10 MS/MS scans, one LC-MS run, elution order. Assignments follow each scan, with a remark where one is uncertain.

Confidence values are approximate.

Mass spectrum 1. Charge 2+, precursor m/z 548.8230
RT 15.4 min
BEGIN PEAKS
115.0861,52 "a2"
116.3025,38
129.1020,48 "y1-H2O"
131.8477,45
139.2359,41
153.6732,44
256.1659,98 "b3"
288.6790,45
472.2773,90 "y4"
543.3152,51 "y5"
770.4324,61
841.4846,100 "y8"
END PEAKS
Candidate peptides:
1. AALAQVAPEVK, 0.90
Error: +2.4 ppm | Organism: Eubacterium maltosivorans | Stretches of unproven order: A1-L3, A4-V6, P8-K11

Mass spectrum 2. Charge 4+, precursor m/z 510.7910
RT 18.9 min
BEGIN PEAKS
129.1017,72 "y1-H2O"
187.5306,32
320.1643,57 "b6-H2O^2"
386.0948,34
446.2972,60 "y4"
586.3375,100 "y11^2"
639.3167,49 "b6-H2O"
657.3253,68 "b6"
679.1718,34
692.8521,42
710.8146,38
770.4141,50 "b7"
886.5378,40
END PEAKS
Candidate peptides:
1. IRDNASLVGTKDNPIVLSK, 0.90
Error: -1.3 ppm | Organism: Eubacterium maltosivorans | Stretches of unproven order: I1-S6, G9-I15, V16-K19

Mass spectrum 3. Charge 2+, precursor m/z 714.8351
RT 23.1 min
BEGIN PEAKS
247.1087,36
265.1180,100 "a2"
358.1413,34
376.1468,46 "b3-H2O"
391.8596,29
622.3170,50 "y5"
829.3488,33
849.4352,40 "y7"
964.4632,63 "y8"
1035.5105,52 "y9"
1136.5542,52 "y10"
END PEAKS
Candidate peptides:
1. EYTADVQNFVDK, 0.90
Error: -0.9 ppm | Organism: Eubacterium maltosivorans | Stretches of unproven order: E1-Y2, V6-Q7, N8-K12

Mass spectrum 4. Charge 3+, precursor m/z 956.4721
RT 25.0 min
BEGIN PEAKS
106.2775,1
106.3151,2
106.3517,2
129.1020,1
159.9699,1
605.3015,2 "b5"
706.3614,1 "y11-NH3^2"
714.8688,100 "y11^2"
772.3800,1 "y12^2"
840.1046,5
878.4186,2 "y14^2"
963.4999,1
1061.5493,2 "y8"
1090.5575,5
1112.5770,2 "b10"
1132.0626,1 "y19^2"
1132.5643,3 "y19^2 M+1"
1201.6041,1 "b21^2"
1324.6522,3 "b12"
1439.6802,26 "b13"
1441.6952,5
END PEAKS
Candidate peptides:
1. SFDVRPPALEPDDPRNPQLQEQYR, 0.90
Error: -1.9 ppm | Organism: Eubacterium maltosivorans | Stretches of unproven order: S1-R5, P6-E10, P11-D12, P14-N16, P17-E21, Q22-R24

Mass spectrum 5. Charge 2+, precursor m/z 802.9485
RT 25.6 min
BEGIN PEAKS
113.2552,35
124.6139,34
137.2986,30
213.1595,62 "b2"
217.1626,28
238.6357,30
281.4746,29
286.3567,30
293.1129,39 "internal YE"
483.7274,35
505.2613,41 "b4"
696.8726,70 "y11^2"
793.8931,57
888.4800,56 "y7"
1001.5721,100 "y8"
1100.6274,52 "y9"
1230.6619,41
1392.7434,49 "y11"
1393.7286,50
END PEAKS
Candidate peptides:
1. IVYEVLEEEKVVR, 0.90
Error: +0.2 ppm | Organism: Eubacterium maltosivorans | Stretches of unproven order: I1-V2, Y3-E4, E7-R13

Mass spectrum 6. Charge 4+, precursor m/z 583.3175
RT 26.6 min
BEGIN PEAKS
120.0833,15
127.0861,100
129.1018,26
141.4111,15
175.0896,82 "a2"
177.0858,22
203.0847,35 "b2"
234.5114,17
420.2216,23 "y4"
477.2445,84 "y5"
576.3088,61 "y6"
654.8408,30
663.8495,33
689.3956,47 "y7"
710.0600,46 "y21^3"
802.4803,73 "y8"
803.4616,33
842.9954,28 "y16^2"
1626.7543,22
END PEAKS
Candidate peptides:
1. AMSDAGLGKNELNKVILVGGSTR, 0.90
Error: -0.6 ppm | Organism: Eubacterium maltosivorans | Stretches of unproven order: A1-M2, S3-L7, G8-V15, G20-R23

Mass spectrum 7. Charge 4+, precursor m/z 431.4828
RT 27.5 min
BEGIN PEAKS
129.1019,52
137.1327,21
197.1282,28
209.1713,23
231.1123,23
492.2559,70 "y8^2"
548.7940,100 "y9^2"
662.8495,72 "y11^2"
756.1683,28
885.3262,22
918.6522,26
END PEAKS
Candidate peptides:
1. EIGVDILEIGHSERR, 0.60
2. anything else, 0.40

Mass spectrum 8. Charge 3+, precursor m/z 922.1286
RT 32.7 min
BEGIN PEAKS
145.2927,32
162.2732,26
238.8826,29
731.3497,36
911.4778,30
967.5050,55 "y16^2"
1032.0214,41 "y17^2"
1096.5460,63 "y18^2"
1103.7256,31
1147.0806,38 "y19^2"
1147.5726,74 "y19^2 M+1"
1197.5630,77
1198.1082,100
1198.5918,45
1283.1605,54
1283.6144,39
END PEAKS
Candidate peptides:
1. AEGLTTEELEEQQSLRAEYLEAVR, 0.60
2. anything else, 0.40

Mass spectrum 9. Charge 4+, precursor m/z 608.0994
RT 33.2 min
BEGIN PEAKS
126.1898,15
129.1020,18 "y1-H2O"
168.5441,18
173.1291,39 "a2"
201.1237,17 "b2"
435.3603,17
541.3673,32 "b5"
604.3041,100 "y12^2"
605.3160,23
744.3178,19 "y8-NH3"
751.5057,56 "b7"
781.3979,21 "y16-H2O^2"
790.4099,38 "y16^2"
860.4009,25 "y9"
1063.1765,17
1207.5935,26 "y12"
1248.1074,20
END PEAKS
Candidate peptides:
1. SLIKVPLVGTTIPHLVQGEDGAGK, 0.90
Error: -0.2 ppm | Organism: Eubacterium maltosivorans | Stretches of unproven order: S1-L2, I3-V5, P6-L7, G9-I12, P13-L15, V16-K24

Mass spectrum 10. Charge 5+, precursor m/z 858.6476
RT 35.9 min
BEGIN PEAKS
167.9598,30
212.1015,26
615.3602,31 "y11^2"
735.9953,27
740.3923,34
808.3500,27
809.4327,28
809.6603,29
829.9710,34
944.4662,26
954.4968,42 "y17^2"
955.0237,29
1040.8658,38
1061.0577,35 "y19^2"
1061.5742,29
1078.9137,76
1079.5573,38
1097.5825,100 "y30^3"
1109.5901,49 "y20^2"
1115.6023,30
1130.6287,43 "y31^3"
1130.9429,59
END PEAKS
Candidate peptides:
1. QAIDGDTAQVGPQIAEHLNIPNVSYAEDIKVEGDSVIVKR, 0.60
2. anything else, 0.40

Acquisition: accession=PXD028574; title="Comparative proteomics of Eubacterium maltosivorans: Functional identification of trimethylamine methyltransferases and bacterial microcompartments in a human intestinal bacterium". Biological source: Eubacterium maltosivorans. Eubacterium maltosivorans, a human gut bacterium, was grown on different quaternary amines (carnitine, choline, betaine) and a further condition to identify proteins such as trimethylamine methyltransferases and bacterial microcompartment proteins involved in their degradation. Each condition was done in two biological replicates and analysed by shotgun proteomics. Sample details: material: cells; medium: basal medium with 2.5 g/L peptone and 2.5 g/L yeast extract; time: late exponential phase. Proteins were subjected to digestion with trypsin. Fragmentation by HCD; spectra measured on Orbitrap Exploris 480.